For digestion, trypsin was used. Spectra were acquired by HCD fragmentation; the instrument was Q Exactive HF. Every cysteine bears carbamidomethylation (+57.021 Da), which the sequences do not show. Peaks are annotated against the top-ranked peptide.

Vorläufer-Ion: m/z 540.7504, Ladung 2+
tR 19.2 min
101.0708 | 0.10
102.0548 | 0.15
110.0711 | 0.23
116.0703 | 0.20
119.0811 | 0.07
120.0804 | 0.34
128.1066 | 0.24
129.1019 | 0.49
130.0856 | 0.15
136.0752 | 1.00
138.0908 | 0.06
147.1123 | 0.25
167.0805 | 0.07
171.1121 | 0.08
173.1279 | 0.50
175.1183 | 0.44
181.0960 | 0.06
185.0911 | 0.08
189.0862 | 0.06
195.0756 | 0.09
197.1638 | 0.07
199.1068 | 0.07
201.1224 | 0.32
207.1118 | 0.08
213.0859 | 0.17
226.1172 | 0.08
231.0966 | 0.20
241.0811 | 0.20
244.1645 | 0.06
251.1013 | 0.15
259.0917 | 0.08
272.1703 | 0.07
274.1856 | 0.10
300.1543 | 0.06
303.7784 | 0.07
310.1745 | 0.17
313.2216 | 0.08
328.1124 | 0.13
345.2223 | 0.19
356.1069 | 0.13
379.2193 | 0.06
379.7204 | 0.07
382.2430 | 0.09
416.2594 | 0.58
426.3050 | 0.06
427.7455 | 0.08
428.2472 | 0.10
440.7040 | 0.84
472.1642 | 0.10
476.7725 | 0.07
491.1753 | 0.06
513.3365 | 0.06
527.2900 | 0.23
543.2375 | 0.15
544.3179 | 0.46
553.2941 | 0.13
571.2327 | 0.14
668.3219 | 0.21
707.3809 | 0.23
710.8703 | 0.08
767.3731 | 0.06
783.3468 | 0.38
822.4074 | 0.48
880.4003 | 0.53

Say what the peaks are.
101.0708 -> Q immonium, 102.0548 -> a1, 136.0752 -> Y immonium, 175.1183 -> y1, 231.0966 -> a2, 241.0811 -> b2-H2O, 259.0917 -> b2, 274.1856 -> y2, 345.2223 -> y3, 356.1069 -> b3-H2O, 416.2594 -> y4, 527.2900 -> y5-NH3, 544.3179 -> y5, 707.3809 -> y6, 822.4074 -> y7

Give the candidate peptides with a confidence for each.
EEDYQAAVR, 99%